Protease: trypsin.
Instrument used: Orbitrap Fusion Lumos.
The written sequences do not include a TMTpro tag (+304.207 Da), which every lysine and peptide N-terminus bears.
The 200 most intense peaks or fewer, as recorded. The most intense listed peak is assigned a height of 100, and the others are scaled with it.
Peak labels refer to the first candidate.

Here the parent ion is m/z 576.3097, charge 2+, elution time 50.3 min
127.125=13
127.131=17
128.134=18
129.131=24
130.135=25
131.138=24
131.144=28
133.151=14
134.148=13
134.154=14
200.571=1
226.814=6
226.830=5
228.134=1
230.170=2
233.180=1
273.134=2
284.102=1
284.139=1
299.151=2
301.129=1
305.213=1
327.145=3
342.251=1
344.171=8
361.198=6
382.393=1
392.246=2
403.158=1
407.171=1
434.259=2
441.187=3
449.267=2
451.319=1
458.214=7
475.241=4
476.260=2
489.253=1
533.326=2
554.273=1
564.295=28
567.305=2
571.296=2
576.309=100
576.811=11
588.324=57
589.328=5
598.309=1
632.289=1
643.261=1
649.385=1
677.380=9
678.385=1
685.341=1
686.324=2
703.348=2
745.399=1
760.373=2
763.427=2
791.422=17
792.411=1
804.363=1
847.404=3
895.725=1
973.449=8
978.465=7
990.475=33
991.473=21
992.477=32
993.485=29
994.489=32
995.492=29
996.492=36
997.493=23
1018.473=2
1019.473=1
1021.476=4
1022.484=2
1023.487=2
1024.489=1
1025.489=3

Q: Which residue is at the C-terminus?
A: Arginine [R].

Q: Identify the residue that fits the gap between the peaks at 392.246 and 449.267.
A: Subtraction gives 57.021, which matches the residue mass of glycine (G) (57.021).

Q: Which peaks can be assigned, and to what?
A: y2 +WR 361.20 | y3 +N 475.24 | y4 +L 588.32 | y5 +D 703.35 | y6 +G 760.37 | b1 +S 392.25 | b2 +G 449.27 | b3 +D 564.30 | b4 +L 677.38 | b5 +N 791.42 | y2-17 344.17 | y3-17 458.21 | y4-17 571.30 | y5-18 685.34 | y5-17 686.32 | a4 649.39 | a5 763.43 | prec-18^2+ 567.31 | prec^2+ 576.31 | int LN 228.13 | int NW-28 273.13 | int NW 301.13 | tag ion 305.21 | tag reporter 127.13 | tag reporter 127.13 | tag reporter 128.13 | tag reporter 129.13 | tag reporter 130.14 | tag reporter 131.14 | tag reporter 131.14 | tag reporter 133.15 | tag reporter 134.15 | tag reporter 134.15 | prec^2+ 13C 576.81 | y4 13C 589.33 | b4 13C 678.39

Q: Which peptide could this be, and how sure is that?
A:
1) SGDLNWR (firm, 99%)

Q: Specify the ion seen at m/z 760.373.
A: The ion at m/z 760.373 is y6, corresponding to the last 6 residues (GDLNWR), charge 1+.

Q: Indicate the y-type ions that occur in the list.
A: y2, y3, y4, y5 and y6.

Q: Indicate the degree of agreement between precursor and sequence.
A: The calculated value is m/z 576.3101, and the resulting error is -0.6 ppm.